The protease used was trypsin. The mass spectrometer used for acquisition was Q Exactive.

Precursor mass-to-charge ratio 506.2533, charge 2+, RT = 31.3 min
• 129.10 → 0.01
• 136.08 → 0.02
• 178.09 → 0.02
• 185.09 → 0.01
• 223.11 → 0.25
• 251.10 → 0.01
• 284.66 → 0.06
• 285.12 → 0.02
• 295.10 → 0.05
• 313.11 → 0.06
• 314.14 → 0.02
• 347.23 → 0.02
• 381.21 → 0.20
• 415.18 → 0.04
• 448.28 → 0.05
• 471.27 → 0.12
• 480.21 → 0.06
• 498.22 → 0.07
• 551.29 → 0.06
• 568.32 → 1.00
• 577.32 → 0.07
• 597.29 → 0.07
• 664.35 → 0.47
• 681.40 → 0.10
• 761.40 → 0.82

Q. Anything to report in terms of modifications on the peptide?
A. No, nothing to report.

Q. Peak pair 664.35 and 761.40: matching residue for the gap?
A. Here the gap is 97.05, a match for proline (P) with its residue mass of 97.05.

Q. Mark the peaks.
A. y3+ +TVK = 347.23, y4+ +T = 448.28, y5+ +E = 577.32, y6+ +S = 664.35, y7+ +P = 761.40, y7++ = 381.21, b2+ +SY = 251.10, y1-H2O+ = 129.10, a2+ = 223.11, internal PS = 185.09, internal PSET = 415.18, imm. Y = 136.08

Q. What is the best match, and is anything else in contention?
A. {"SYPSETTVK": 0.99}

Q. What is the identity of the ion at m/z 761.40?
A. Ion y7+ is the peak at m/z 761.40: the last 7 residues (PSETTVK), charge 1+.

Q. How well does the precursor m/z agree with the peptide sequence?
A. Theoretical m/z 506.2533; mass error 0.0 ppm.

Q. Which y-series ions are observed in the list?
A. y3, y4, y5, y6 and y7.

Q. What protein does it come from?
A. Laminin subunit gamma-1 (LAMC1, P11047), residues 614 to 622.